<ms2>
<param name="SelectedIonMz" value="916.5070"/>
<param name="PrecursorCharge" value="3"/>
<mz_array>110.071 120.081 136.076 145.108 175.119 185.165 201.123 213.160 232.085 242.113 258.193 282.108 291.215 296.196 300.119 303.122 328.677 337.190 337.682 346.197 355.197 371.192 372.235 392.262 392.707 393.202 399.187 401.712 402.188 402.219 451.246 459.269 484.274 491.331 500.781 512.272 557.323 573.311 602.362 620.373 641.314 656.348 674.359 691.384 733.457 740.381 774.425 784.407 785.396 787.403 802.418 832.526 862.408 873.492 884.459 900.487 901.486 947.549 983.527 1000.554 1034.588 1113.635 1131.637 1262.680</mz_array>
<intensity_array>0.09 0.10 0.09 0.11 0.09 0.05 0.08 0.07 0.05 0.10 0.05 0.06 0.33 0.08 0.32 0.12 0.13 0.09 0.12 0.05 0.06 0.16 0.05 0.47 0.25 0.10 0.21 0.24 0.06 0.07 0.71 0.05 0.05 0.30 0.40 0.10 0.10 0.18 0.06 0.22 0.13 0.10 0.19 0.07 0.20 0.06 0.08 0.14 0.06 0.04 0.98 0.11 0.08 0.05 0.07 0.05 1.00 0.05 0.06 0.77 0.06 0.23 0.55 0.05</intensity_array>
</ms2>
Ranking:
1. (itraq4)-LNSNTQVVLLSATMPSDVLEVTK(itraq4) (prob. 0.99)
PTMs: an iTRAQ 4-plex tag on the N-terminus and an iTRAQ 4-plex tag on K23 | Elemental formula: C114[13C]6H207N29[15N]2O39S | Mass error: -1.4 ppm | Share of listed intensity explained: 69% | Bond coverage: 19 of 22 | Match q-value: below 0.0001 | Observed mass: 2746.499 Da | Stretches of unproven order: L10-T13
Interpreted peaks: intact tag at 145.108, int. VL-CO at 185.165, int. LS at 201.123, int. VL at 213.160, b1 at 258.193, int. PSD-H2O at 282.108, y1 at 291.215, int. PSD at 300.119, b2 at 372.235, y2 at 392.262, int. PSDV at 399.187, b3 at 459.269, y3 at 491.331, int. PSDVL at 512.272, y9-H2O++ at 557.323, b4 at 573.311, y4-H2O at 602.362, y4 at 620.373, int. PSDVLE at 641.314, b5-H2O at 656.348, b5 at 674.359, y5 at 733.457, a6 at 774.425, b6-H2O at 784.407, b6-NH3 at 785.396, b6 at 802.418, y6 at 832.526, a7 at 873.492, b7-NH3 at 884.459, b7 at 901.486, y7 at 947.549, b8-NH3 at 983.527, b8 at 1000.554, y8 at 1034.588, b9 at 1113.635, y9 at 1131.637, y10 at 1262.680

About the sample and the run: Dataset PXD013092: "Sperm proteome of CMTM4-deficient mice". Organism: Mus musculus. Sample details: material: sperm; itraq mix: Cmtm4 knockout and wild type. The proteins underwent trypsin digestion. The spectra were recorded on Q Exactive.